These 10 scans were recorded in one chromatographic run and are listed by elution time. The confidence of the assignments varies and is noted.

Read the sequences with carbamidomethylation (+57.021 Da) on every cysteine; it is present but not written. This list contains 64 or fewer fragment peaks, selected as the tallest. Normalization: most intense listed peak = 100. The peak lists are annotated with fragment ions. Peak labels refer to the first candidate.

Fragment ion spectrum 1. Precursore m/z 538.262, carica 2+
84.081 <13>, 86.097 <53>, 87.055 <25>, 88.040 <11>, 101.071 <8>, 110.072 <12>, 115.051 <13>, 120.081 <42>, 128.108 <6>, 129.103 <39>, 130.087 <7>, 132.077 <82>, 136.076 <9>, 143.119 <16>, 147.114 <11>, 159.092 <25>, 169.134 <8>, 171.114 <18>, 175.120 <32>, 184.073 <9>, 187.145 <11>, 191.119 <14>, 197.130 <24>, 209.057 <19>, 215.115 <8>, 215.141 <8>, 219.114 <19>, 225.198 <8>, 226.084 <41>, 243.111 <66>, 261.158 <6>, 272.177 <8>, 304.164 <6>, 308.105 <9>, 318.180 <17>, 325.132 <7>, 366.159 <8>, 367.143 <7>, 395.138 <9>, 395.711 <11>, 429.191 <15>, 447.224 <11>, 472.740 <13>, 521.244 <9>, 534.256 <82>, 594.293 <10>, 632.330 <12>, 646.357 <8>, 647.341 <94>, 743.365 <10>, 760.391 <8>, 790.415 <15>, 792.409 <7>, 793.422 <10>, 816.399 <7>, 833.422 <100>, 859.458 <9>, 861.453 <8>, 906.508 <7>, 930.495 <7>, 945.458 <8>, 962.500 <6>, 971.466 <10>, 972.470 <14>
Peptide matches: none found
Measured neutral mass: 1074.509 Da

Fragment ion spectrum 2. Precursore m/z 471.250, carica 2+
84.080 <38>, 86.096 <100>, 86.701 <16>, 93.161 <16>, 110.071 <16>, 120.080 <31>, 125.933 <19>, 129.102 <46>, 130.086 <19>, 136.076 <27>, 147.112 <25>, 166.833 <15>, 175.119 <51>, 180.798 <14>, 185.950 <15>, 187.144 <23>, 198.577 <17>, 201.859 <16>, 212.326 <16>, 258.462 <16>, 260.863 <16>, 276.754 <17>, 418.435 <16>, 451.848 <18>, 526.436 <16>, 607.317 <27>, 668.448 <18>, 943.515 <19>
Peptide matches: unknown
Measured neutral mass: 940.485 Da

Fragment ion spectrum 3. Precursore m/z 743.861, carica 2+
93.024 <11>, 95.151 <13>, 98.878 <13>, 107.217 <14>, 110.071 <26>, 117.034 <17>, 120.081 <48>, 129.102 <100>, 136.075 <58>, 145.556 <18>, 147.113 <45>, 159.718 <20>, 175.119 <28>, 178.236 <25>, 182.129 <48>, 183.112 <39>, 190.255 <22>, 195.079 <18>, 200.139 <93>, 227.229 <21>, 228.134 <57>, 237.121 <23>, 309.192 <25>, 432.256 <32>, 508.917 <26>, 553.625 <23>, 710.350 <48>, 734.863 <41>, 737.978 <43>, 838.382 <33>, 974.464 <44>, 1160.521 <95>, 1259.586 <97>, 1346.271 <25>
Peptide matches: no peptide assigned
Measured neutral mass: 1485.707 Da

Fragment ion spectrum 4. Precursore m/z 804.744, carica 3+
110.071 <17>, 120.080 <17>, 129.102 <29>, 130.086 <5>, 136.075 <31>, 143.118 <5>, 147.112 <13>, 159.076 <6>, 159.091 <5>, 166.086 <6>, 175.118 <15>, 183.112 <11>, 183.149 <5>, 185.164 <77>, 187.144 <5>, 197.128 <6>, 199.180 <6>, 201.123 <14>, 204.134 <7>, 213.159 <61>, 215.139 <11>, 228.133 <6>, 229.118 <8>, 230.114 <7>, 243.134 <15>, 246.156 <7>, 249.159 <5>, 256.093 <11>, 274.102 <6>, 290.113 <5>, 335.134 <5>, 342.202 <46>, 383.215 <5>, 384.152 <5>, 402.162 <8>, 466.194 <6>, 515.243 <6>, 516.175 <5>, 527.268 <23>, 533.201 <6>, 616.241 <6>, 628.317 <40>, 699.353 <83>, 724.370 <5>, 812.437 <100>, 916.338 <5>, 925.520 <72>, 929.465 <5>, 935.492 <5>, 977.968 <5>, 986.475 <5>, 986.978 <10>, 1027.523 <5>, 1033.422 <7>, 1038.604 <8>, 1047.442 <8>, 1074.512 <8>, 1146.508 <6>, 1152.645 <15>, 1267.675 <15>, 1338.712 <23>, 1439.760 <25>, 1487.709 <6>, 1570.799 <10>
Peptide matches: unidentified
Measured neutral mass: 2411.210 Da

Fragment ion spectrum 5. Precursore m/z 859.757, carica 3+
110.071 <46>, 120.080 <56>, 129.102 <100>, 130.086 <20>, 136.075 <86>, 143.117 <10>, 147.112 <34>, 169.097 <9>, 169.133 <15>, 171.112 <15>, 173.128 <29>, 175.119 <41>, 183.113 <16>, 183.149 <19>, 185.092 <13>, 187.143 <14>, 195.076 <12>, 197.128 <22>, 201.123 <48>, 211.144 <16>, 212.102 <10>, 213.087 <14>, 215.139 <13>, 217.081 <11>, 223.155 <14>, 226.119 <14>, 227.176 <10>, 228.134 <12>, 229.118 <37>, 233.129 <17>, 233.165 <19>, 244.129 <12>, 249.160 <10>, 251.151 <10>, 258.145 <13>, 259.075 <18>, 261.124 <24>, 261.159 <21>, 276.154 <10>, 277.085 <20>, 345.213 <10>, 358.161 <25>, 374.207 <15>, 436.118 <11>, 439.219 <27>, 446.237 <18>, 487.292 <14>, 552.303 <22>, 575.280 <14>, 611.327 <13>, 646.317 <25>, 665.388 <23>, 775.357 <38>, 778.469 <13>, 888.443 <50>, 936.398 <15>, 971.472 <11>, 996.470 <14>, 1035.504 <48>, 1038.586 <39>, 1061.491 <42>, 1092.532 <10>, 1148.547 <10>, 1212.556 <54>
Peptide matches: none found
Measured neutral mass: 2576.249 Da

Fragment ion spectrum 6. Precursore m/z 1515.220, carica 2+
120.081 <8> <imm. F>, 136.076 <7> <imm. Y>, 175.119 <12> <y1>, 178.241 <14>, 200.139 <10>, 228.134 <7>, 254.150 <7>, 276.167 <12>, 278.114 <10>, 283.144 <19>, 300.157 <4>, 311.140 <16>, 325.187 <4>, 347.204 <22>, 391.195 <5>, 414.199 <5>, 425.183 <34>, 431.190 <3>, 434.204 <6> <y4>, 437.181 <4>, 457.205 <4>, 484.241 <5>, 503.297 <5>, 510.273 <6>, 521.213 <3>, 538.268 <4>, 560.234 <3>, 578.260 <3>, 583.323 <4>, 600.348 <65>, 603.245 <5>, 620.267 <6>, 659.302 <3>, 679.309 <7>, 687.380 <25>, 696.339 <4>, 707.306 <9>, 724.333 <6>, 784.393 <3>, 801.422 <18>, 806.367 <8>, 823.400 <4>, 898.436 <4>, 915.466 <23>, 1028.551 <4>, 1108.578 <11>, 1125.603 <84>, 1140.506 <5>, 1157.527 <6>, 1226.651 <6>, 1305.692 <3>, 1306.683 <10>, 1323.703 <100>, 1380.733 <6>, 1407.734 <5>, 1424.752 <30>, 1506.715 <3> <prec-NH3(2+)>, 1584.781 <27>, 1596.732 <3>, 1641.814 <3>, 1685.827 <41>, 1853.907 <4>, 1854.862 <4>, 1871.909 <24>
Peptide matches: {"LTNDLCLTFEPSYILMEHFDRSDGR": "25%", "NMDEIKALIPTFM(ox)QECIQFFPGIDR": "20%", "something unlisted": "55%"}
The evidence is split between these peptides.
Measured neutral mass: 3028.425 Da

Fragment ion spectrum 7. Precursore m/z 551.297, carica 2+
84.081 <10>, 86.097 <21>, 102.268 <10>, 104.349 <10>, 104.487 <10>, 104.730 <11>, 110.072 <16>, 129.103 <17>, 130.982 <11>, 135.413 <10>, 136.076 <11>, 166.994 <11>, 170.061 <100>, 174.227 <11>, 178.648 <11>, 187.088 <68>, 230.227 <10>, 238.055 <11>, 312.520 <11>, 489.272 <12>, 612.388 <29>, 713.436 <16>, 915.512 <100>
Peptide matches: no reliable match
Measured neutral mass: 1100.579 Da

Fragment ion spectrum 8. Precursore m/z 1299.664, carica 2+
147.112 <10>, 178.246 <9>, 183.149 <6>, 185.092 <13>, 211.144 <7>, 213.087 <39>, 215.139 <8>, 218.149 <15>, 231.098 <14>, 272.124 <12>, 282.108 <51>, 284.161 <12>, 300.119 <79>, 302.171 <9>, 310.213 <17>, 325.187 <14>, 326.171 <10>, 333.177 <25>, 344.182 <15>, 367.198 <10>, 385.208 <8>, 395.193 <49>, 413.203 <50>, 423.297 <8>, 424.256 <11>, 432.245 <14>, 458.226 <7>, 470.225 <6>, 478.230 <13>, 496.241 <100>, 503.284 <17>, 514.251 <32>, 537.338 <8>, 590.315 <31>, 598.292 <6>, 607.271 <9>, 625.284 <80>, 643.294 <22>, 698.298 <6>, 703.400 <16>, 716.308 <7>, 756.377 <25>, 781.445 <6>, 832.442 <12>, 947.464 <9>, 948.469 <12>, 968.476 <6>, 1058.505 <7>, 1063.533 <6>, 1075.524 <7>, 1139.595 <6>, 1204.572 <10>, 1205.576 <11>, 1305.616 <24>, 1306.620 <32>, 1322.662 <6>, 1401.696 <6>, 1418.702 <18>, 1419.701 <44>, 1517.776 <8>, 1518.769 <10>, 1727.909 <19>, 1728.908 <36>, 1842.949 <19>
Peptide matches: unassigned
Measured neutral mass: 2597.313 Da

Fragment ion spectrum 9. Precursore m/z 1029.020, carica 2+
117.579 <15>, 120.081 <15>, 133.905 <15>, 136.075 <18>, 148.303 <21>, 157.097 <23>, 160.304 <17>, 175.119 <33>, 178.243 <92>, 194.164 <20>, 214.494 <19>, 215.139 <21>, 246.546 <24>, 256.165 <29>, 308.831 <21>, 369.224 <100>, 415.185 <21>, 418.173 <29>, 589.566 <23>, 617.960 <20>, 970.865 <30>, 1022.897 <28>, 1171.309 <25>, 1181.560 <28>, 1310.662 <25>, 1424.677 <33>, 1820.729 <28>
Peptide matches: not identified
Measured neutral mass: 2056.025 Da

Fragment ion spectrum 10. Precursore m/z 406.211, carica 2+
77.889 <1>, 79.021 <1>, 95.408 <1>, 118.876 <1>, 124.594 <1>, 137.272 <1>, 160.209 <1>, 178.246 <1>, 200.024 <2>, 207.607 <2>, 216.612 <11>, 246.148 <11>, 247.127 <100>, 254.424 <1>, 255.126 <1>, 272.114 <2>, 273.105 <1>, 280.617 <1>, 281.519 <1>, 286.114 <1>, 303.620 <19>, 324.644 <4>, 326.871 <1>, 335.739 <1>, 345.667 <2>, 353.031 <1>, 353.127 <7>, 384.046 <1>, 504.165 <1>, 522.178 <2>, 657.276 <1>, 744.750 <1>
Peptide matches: no peptide assigned
Measured neutral mass: 810.407 Da

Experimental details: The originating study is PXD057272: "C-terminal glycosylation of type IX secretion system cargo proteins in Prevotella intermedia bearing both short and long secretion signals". The sample is from Prevotella intermedia ATCC 25611 = DSM 20706. Recorded for this sample: strain: ATCC 25611; medium: brain-heart infusion and tryptic soy broth with hemin, vitamin K and cysteine; time: 24 h growth. Proteolytic enzyme: trypsin. Data were collected on Orbitrap Fusion Lumos.